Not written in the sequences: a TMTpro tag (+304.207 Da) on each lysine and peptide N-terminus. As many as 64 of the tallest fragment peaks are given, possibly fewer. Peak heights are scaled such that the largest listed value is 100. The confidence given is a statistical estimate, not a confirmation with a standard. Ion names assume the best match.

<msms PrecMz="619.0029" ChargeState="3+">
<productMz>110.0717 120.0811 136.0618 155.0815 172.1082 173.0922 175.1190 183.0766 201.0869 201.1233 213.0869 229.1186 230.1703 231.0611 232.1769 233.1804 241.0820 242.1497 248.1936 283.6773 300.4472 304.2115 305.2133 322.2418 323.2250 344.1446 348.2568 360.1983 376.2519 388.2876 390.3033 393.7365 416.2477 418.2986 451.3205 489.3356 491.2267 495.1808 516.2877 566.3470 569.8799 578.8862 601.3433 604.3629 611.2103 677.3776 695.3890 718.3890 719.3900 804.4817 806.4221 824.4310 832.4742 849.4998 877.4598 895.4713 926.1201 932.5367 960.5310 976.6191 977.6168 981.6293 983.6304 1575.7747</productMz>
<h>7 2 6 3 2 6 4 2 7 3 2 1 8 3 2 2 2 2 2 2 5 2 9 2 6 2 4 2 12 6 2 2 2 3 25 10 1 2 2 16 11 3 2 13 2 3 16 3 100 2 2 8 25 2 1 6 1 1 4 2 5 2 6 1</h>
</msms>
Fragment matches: y1 +K at 451.3205; y2 +D at 566.3470; y2 2+ at 283.6773; y3 +E at 695.3890; y4 +E at 824.4310; y5 +A at 895.4713; b1 +A at 376.2519; b2 +L at 489.3356; b3 +D at 604.3629; b4 +D at 719.3900; b5 +L at 832.4742; b6 +Q at 960.5310; y3-H2O at 677.3776; y4-H2O at 806.4221; y5-H2O at 877.4598; a1 at 348.2568; a5 at 804.4817; a6 at 932.5367; int AE-CO at 173.0922; int AE-H2O at 183.0766; int AE at 201.0869; int LD-CO at 201.1233; int LD at 229.1186; int DD at 231.0611; int LQ at 242.1497; int LDD at 344.1446; cleaved tag at 305.2133
Proposed sequence: ALDDLQAEEDK (prob. 0.99)
PTMs: only the fixed ones
Chemical formula: C67[13C]14H133N15[15N]4O29
Mass error: +0.1 ppm
Backbone bonds with an ion: 10 of 10
Precursor neutral mass: 1853.987 Da
Cleavage: one end was not made by the enzyme
Order taken from the database: none

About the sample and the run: The material is from Homo sapiens. Peptides were generated by digestion with trypsin. The peptides were measured on Q Exactive HF-X. Note that fragments of known charge are reported as if singly charged.